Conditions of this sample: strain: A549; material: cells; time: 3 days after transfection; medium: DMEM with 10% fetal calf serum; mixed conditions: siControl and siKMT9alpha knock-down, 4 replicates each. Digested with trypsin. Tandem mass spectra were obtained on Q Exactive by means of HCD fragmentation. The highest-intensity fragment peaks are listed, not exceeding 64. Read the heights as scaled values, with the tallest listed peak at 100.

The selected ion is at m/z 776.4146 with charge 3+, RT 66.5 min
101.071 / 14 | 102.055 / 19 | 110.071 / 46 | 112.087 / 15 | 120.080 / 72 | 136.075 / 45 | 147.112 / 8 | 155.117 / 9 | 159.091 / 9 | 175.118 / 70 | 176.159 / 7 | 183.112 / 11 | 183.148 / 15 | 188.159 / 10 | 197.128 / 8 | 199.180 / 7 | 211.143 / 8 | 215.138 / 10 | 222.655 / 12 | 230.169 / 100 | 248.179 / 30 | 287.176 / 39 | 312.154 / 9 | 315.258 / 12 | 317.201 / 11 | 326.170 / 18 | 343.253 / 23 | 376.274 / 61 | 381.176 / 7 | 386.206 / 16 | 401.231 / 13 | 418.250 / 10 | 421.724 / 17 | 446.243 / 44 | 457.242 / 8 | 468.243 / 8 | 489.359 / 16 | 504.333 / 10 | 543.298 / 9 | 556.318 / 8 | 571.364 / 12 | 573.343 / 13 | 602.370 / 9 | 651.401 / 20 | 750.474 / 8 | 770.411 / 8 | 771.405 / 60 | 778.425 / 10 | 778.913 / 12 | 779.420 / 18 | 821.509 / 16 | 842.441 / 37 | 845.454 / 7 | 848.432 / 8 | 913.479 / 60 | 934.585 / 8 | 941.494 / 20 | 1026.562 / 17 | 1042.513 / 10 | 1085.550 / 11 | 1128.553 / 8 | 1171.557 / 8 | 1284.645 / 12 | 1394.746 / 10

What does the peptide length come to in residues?
18 amino acid residues.

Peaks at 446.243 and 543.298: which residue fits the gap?
A difference of 97.055 is observed; it matches proline (P), residue mass 97.053.

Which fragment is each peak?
[(175.118, "y1"), (222.655, "y3^2"), (573.343, "y4"), (287.176, "y4^2"), (401.231, "y6^2"), (778.913, "y13^2"), (941.494, "y16^2"), (317.201, "b1"), (446.243, "b2"), (543.298, "b3"), (771.405, "b5"), (842.441, "b6"), (913.479, "b7"), (1026.562, "b8"), (556.318, "y4-NH3"), (457.242, "y7-NH3^2"), (1042.513, "y8-NH3"), (1171.557, "y9-NH3"), (1284.645, "y10-NH3"), (418.250, "a2"), (770.411, "precursor-H2O^3"), (326.170, "int(PLD)"), (468.243, "int(PLDAA)"), (102.055, "imm. E"), (112.087, "imm. R-NH3"), (230.169, "whole tag"), (779.420, "y13^2 13C")]

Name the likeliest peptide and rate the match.
(+229.16)-SEPLDAAIIEEELDELRR (confidence 99%)

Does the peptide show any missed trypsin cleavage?
Missed after R17; count 1.

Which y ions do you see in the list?
y1, y3, y4, y6, y13 and y16.

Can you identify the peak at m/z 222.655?
m/z 222.655 represents y3^2, namely the last 3 residues (LRR), charge 2+.

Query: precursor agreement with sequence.
The calculated m/z equals 776.4146; accordingly, the error equals 0.0 ppm.